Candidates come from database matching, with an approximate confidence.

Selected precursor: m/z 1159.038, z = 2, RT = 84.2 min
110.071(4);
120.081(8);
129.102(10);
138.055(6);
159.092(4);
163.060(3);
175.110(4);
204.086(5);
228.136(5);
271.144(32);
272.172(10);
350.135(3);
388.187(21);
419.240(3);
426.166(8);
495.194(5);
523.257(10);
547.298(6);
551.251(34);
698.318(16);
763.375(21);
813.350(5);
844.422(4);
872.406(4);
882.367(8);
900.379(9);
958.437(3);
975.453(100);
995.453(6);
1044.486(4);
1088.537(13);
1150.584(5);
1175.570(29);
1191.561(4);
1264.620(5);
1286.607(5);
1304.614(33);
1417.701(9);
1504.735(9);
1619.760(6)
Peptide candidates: {"(pyro)-QYLYFDSIESLPDSEQFPR": "99%"}
Elemental formula: C107H149N23O35 | Calculated monoisotopic mass: 2316.0586 Da | Bonds covered: 13 of 18 | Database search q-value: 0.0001 | Neutral mass: 2316.061 Da | Order taken from the database: Q1-L3, P12-D13, S14-E15, P18-R19
Fragment matches: 272.17 -> y2 +PR | 419.24 -> y3 +F | 547.30 -> y4 +Q | 763.38 -> y6 +SE | 975.45 -> y8 +PD | 1088.54 -> y9 +L | 1175.57 -> y10 +S | 1304.61 -> y11 +E | 1417.70 -> y12 +I | 1504.74 -> y13 +S | 1619.76 -> y14 +D | 388.19 -> b3 +(pyro)-QYL | 551.25 -> b4 +Y | 698.32 -> b5 +F | 813.35 -> b6 +D | 900.38 -> b7 +S | 958.44 -> y8-NH3 | 1286.61 -> y11-H2O | 882.37 -> b7-H2O | 995.45 -> b8-H2O | 523.26 -> a4 | 350.14 -> internal FDS | 426.17 -> internal YFD | 120.08 -> imm. F

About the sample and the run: Protein digestion was performed with trypsin.